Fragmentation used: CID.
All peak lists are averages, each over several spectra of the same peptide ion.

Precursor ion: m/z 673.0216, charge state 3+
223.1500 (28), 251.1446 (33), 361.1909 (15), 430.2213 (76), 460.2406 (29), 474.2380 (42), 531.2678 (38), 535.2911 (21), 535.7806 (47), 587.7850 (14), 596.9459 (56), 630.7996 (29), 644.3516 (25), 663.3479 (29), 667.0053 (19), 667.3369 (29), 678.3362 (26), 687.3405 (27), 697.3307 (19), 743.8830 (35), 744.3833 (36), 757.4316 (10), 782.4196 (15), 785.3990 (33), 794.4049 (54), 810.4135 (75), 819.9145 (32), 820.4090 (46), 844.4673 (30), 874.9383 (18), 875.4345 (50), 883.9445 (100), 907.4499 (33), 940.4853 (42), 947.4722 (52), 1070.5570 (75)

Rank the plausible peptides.
HIQGVQFHPESIITPEGK
Match confidence: 0.99
Lower-ranked matches: -

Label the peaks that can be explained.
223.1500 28 a2
251.1446 33 b2
361.1909 15 b3-H2O
430.2213 76 y4
460.2406 29 ?
474.2380 42 b8^2+
531.2678 38 y5
535.2911 21 b5
535.7806 47 y10^2+
587.7850 14 ?
596.9459 56 ?
630.7996 29 b11^2+
644.3516 25 y6
663.3479 29 b6
667.0053 19 precursor-H2O^3+
667.3369 29 precursor-NH3^3+
678.3362 26 b12-H2O^2+
687.3405 27 b12^2+
697.3307 19 ?
743.8830 35 b13^2+
744.3833 36 b13^2+ 13C
757.4316 10 y7
782.4196 15 a7
785.3990 33 b14-H2O^2+
794.4049 54 b14^2+
810.4135 75 b7
819.9145 32 y15^2+
820.4090 46 y15^2+ 13C
844.4673 30 y8
874.9383 18 y16-H2O^2+
875.4345 50 y16-NH3^2+
883.9445 100 y16^2+
907.4499 33 b16^2+
940.4853 42 y17^2+
947.4722 52 b8
1070.5570 75 y10

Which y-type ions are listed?
y4, y5, y6, y7, y8, y10, y15, y16 and y17.

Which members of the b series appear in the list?
b2, b5, b6, b7, b8, b11, b12, b13, b14 and b16.